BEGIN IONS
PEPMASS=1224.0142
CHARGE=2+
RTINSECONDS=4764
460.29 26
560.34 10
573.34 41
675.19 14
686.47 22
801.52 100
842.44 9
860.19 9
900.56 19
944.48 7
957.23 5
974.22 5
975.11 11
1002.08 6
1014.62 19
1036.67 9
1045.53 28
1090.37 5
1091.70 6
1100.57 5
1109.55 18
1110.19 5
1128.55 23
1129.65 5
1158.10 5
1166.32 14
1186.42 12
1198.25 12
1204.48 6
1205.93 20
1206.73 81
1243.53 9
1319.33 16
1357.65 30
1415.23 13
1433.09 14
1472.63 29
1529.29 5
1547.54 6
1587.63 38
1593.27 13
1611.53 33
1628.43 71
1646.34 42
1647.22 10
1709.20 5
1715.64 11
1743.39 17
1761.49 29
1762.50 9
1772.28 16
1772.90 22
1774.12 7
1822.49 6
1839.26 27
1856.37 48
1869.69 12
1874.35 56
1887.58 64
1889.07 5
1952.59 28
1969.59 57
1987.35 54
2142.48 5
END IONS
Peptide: DNQSDN[Deamidated]GQDDNDNNVDILGDLR (prob. 0.98)
Modified residues: deamidation on N6; Elemental formula: C94H147N31O46; Explained intensity: 67%; From protein: Uncharacterized protein (NPIL_72661, A0A8X6MMH5); Position in protein: 550-571
Fragment annotation:
- 460.29: y4
- 573.34: y5
- 686.47: y6
- 801.52: y7
- 900.56: y8
- 1014.62: y9
- 1128.55: y10
- 1243.53: y11
- 1357.65: y12
- 1472.63: y13
- 1587.63: y14
- 1715.64: y15
- 1772.90: y16
- 1887.58: y17
- 944.48: y17++
- 1002.08: y18++
- 1045.53: y19++
- 1109.55: y20++
- 1166.32: y21++
- 560.34: b5
- 675.19: b6
- 860.19: b8
- 975.11: b9
- 1090.37: b10
- 1204.48: b11
- 1319.33: b12
- 1547.54: b14
- 1646.34: b15
- 1761.49: b16
- 1869.69: y17-H2O
- 1036.67: y19-H2O++
- 1100.57: y20-H2O++
- 842.44: b8-H2O
- 957.23: b9-H2O
- 1186.42: b11-H2O
- 1415.23: b13-H2O
- 1529.29: b14-H2O
- 1628.43: b15-H2O
- 1743.39: b16-H2O
- 1969.59: b18-H2O
- 1129.65: y10 isotope
- 1647.22: b15 isotope
- 1762.50: b16 isotope

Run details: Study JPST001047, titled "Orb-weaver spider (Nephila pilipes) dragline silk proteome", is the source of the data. Sample source (organism): Nephila pilipes. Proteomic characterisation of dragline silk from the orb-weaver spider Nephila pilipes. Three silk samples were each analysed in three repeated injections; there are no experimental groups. Digest: trypsin. The instrument used was LTQ Orbitrap. Fragments were measured at unit resolution, so match them within 0.5 m/z.